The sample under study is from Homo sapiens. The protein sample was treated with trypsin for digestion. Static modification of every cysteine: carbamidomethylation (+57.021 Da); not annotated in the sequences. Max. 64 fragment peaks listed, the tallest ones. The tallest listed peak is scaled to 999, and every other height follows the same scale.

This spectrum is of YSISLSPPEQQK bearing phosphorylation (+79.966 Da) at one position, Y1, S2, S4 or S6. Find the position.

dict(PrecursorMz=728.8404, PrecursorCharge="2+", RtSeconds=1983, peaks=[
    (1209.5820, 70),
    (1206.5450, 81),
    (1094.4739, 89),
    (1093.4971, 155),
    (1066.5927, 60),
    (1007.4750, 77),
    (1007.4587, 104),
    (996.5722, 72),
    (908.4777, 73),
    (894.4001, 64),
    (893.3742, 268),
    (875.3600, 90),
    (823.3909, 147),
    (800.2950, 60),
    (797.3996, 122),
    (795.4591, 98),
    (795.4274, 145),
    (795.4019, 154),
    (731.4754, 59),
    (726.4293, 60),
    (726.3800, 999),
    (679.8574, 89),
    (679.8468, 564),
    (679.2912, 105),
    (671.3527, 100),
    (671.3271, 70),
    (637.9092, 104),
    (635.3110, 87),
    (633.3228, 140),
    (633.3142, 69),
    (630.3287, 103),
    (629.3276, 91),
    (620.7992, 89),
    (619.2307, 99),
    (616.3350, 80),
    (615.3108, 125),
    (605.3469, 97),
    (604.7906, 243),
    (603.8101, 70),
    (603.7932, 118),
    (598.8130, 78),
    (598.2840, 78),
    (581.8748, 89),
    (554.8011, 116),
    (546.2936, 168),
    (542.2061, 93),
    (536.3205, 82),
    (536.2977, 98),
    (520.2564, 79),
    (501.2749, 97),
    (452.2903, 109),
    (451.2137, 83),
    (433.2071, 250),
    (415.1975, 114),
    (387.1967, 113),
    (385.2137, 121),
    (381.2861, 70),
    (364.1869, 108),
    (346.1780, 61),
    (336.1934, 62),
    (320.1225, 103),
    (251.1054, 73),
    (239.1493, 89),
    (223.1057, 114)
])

S6 carries the modification: YSISLS[+79.9663]PPEQQK. Supporting ion data: b4 at 451.2137 and y7 at 893.3742. Fit: S6, not S4. The evidence from y10 2+ at 603.7932, y7 at 893.3742 and y9 at 1093.4971 fits S6 and not S2. Fits S6, not Y1: y10 2+ at 603.7932, y7 at 893.3742 and y9 at 1093.4971.

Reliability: confident
Annotated peaks:
y5 629.3276
y6 726.3800
y7 893.3742
y9 1093.4971
y10 2+ 603.7932
b2 251.1054
b3 364.1869
b4 451.2137
y7-H3PO4 795.4019
y7-H2O 875.3600
y8-H3PO4 908.4777
y10-H3PO4 2+ 554.8011
b3-H2O 346.1780
b4-H2O 433.2071
b5-H2O 546.2936
b6-H3PO4 633.3228
a2 223.1057
a3 336.1934
precursor-H3PO4 2+ 679.8468